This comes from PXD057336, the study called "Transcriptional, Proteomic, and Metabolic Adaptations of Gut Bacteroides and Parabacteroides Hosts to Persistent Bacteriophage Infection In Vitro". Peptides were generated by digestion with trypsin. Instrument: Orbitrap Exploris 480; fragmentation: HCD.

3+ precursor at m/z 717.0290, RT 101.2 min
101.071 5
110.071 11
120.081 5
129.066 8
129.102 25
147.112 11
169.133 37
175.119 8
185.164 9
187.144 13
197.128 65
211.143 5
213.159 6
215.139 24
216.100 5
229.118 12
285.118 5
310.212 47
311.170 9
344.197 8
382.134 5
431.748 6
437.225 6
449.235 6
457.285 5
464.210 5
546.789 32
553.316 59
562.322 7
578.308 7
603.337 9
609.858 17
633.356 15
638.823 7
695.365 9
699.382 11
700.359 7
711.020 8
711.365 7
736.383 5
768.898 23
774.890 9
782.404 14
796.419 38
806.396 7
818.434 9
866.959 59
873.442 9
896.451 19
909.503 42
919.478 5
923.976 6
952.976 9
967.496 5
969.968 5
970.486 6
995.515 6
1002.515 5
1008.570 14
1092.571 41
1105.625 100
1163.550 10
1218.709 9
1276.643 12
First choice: AGSSNPVFILDEIDKVSSDR
Reliability: 0.99
Elemental formula: C92H149N25O34
Calculated monoisotopic mass: 2148.0699 Da
Precursor error: -2.2 ppm
Measured neutral mass: 2148.065 Da
Explained peaks: a_2 = 101.07, imm F = 120.08, b_2 = 129.07, y_1 = 175.12, b_3 = 216.10, b_4-H2O = 285.12, internal NPV = 311.17, internal PVF = 344.20, y_4 = 464.21, y_11(2+) = 638.82, y_12(2+) = 695.37, parent-H2O(3+) = 711.02, y_13(2+) = 768.90, y_7 = 806.40, y_14(2+) = 818.43, y_15(2+) = 866.96, b_9 = 873.44, y_8 = 919.48, y_16(2+) = 923.98, y_17(2+) = 967.50, y_10 = 1163.55, y_11 = 1276.64
Probably co-isolated: LTLPVLYALNSTK (2+), giving y_1 = 147.11, b_2 = 215.14, y_4 = 449.24, y_5 = 562.32, y_6 = 633.36, y_7 = 796.42, y_8 = 909.50, y_9 = 1008.57, y_10 = 1105.63, y_11 = 1218.71